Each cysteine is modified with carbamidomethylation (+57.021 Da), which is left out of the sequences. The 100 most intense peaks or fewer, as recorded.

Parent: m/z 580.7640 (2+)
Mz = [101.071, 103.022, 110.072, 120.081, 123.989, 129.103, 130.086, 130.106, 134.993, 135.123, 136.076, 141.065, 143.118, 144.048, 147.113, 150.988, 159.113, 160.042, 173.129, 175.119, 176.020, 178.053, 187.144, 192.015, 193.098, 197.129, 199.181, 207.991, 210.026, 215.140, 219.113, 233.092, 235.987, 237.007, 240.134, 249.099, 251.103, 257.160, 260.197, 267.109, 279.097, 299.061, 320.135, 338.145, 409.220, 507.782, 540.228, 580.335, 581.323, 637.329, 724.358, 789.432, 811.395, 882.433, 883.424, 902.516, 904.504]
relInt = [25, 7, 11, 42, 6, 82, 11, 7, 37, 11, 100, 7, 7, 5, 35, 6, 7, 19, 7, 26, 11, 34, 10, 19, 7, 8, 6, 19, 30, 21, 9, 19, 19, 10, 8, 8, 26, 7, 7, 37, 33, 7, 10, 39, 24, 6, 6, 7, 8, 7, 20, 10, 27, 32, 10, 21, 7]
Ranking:
1. YDASSIDFSR [near certain]
Elemental formula: C50H73N13O19 | Monoisotopic mass: 1159.5146 Da | Precursor mass error: -1.0 ppm | Explained intensity: 32% | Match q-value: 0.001 | Order not shown by the fragments: Y1-D2, I6-D7, F8-S9
Fragment annotation: y(1) 175.119, y(3) 409.220, y(5) 637.329, y(6) 724.358, y(7) 811.395, y(8) 882.433, b(2) 279.097, a(2) 251.103, immonium F 120.081, immonium Y 136.076

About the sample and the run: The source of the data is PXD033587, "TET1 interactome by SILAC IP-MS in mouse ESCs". The sample under study is from Mus musculus. The sample: material: embryonic stem cells; silac mix: Tet1 FLAG IP (light) vs empty vector IP (heavy). Protease: trypsin. Mass spectrometer LTQ Orbitrap Velos, fragmentation HCD.